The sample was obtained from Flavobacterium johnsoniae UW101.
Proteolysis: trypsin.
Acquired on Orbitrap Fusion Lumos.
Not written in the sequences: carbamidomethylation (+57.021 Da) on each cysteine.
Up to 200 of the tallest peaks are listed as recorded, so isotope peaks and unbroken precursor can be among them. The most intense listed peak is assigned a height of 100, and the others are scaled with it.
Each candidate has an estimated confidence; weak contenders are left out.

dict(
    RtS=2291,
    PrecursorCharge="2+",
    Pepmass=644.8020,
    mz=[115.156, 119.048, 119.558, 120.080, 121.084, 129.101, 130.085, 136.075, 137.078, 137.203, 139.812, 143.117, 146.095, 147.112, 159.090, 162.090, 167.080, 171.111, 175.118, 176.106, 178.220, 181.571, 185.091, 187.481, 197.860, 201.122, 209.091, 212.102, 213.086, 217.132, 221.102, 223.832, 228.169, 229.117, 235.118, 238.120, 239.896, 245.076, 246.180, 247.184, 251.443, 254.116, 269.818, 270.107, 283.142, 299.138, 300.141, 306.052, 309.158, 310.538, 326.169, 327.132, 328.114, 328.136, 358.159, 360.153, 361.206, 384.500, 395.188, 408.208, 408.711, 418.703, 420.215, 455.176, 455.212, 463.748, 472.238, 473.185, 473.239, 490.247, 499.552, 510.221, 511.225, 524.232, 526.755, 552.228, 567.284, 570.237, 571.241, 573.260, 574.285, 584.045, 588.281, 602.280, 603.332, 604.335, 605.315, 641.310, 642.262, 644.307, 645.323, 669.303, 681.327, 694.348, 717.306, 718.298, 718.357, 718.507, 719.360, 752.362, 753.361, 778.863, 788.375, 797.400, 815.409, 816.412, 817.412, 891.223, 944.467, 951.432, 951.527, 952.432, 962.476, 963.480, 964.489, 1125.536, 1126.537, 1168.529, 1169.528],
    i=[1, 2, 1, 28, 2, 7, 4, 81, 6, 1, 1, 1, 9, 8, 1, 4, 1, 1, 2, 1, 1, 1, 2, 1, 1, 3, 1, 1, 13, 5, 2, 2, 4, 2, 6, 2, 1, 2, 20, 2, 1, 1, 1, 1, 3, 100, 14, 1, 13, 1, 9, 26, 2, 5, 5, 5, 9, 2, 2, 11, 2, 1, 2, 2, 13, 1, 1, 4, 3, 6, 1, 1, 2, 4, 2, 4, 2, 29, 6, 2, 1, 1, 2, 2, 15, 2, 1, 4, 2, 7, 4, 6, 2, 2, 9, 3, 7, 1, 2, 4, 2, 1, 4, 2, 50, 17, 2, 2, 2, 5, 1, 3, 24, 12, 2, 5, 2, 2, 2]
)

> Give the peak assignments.
y1 at 147.112, y2 at 246.180, y3 at 361.206, y4 at 490.247, y5 at 603.332, y6 at 718.357, y7 at 815.409, y7++ at 408.208, y8 at 962.476, y9 at 1125.536, b2 at 327.132, y1-H2O at 129.101, y1-NH3 at 130.085, y2-H2O at 228.169, y4-H2O at 472.238, y7-H2O at 797.400, y8-H2O at 944.467, a2 at 299.138, int(PD-CO) at 185.091, int(DL-CO) at 201.122, int(PD) at 213.086, int(DL) at 229.117, int(ED) at 245.076, int(PDL) at 326.169, int(DLE) at 358.159, int(FPD) at 360.153, int(PDLE) at 455.212, int(DLED) at 473.185, int(FPDL) at 473.239, int(PDLED) at 570.237, int(PDLEDV) at 669.303, immonium F at 120.080, immonium Y at 136.075, immonium F isotope at 121.084, immonium Y isotope at 137.078, y2 isotope at 247.184, a2 isotope at 300.141, b2 isotope at 328.136, y7++ isotope at 408.711, int(PDLED) isotope at 571.241, y5 isotope at 604.335, y6 isotope at 719.360, y7 isotope at 816.412, y7 2nd isotope at 817.412, y8 isotope at 963.480, y8 2nd isotope at 964.489, y9 isotope at 1126.537

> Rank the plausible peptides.
YYFPDLEDVK - very high

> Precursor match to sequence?
The m/z should be 644.8084 in theory, so the error is -10.0 ppm.

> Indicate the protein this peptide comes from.
Uncharacterized protein (Fjoh_3033, A5FFF9), residues 64 to 73.